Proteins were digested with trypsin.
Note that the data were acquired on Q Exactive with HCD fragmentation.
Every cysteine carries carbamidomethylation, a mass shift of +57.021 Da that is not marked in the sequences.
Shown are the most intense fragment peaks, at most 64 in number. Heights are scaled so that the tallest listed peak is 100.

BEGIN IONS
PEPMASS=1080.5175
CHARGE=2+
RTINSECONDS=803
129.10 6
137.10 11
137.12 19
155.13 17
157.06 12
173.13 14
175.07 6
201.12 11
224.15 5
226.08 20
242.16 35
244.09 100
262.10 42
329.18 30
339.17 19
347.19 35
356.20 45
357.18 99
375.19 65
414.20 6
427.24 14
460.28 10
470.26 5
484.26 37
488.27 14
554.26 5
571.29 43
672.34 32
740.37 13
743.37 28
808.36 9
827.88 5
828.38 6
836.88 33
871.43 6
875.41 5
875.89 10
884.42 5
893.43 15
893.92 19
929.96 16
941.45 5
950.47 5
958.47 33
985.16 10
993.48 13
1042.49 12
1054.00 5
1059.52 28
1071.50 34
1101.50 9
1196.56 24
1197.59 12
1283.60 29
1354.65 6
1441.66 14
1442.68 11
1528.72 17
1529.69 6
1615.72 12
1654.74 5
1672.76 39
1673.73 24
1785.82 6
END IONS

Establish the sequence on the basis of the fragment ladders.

Precursor (2+) at m/z 1080.5175: neutral mass 2159.020 Da.

y series, reading in from the C-terminus, initial value water plus a proton (19.018):
y1 155.13: +136.11 = K(+8.01)
y2 242.16: +87.03 = S
y3 356.20: +114.04 = N
y4 427.24: +71.04 = A
y5 484.26: +57.02 = G
y6 571.29: +87.03 = S
y7 672.34: +101.05 = T
y8 743.37: +71.03 = A
y9 871.43: +128.06 = Q
y10 958.47: +87.04 = S
y11 1059.52: +101.05 = T
y12 1196.56: +137.04 = H
y13 1283.60: +87.04 = S
y14 1354.65: +71.05 = A
y16 1528.72: +174.07 = a gap consistent with S + S
y18 1672.76: +144.04 = a gap, perhaps G + S
Interval from the last y ion to the full peptide (MH+): 487.27 = an open gap

b series, N-terminal end first, starting from the mass of a proton (1.007):
b2 175.07: +174.06 = a gap consistent with S + S
b3 262.10: +87.03 = S
b4 375.19: +113.09 = L/I
b5 488.27: +113.08 = L/I
b? 1101.50: +613.23 = an open gap

So far the sequence reads <174.06>SLL<144.04><174.07>ASHTSQATSGANSK[Label:13C(6)15N(2)], with masses in place of the unread parts. Each L may be isoleucine.

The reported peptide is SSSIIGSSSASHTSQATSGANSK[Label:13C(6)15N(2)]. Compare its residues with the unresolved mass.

174.06 Da is SS, whose residues add up to 174.064.
144.04 Da is GS, whose residues add up to 144.053.
174.07 Da is SS, whose residues add up to 174.064.
Calculated mass 2159.018 Da; observed 2159.020 Da.

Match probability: 99%
What each peak is: 137.12 y1-H2O, 155.13 y1, 157.06 b2-H2O, 173.13 internal-SI-CO, 175.07 b2, 201.12 internal-SI, 224.15 y2-H2O, 242.16 y2, 244.09 b3-H2O, 262.10 b3, 339.17 y3-NH3, 347.19 a4, 356.20 y3, 357.18 b4-H2O, 375.19 b4, 427.24 y4, 460.28 a5, 470.26 b5-H2O, 484.26 y5, 488.27 b5, 554.26 y6-NH3, 571.29 y6, 672.34 y7, 743.37 y8, 808.36 y17++, 827.88 y18-H2O++, 828.38 y18-NH3++, 836.88 y18++, 871.43 y9, 884.42 y19-H2O++, 893.43 y19++, 893.92 b20-H2O++, 941.45 y10-NH3, 958.47 y10, 993.48 y21++, 1042.49 y11-NH3, 1059.52 y11, 1071.50 p-H2O++, 1101.50 b12, 1196.56 y12, 1283.60 y13, 1354.65 y14, 1441.66 y15, 1528.72 y16, 1615.72 y17, 1654.74 y18-H2O, 1672.76 y18, 1785.82 y19